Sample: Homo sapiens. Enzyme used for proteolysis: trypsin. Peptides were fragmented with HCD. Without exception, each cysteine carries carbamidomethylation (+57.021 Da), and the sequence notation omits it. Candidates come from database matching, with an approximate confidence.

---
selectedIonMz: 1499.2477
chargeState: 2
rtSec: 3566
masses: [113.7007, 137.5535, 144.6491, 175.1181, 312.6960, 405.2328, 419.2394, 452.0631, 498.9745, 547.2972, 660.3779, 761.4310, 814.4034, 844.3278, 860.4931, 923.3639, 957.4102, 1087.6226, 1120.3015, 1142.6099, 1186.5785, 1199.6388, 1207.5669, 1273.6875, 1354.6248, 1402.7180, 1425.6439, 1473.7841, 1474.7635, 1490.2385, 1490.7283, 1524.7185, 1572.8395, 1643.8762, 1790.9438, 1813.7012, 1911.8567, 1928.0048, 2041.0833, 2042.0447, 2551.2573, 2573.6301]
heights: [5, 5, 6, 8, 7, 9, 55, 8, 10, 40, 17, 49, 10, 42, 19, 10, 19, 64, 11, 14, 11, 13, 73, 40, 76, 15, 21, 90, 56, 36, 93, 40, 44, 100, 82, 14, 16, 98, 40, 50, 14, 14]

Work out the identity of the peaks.
175.12 is y1 +R; 419.24 is y3 +PF; 547.30 is y4 +Q; 660.38 is y5 +L; 761.43 is y6 +T; 860.49 is y7 +V; 1087.62 is y9 +NI; 1273.69 is y11 +AD; 1402.72 is y12 +E; 1473.78 is y13 +A; 1572.84 is y14 +V; 1643.88 is y15 +A; 1790.94 is y16 +F; 1928.00 is y17 +H; 2041.08 is y18 +L; 1199.64 is y21(2+) +DEI; 844.33 is b7; 957.41 is b8 +I; 1207.57 is b10 +LH; 1354.62 is b11 +F; 1425.64 is b12 +A; 1524.72 is b13 +V; 1490.24 is precursor-18(2+); 1490.73 is precursor-17(2+)

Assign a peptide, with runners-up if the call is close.
* NELNEDEILHFAVAEADNIVTLQPFR, 0.99